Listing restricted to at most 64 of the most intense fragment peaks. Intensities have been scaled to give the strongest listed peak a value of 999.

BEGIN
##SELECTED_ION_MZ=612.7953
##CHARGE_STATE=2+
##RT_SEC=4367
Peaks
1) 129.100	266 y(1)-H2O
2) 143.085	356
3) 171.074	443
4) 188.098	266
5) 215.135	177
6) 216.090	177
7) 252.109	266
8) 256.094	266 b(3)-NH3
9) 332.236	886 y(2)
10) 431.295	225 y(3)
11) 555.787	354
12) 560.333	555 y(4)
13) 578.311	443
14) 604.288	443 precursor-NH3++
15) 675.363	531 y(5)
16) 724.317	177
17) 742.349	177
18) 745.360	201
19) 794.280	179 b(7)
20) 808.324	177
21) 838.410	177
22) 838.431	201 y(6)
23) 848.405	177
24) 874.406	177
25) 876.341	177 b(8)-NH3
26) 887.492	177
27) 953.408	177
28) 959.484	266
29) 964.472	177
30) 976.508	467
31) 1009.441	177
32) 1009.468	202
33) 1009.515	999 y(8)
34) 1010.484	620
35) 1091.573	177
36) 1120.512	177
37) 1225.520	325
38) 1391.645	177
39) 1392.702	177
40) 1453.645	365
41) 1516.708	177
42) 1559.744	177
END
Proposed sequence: NTGNYDEVK[Carbamidomethyl]K (prob. 65%)
Precursor neutral mass: 1223.576 Da

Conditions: The protein sample was treated with trypsin for digestion.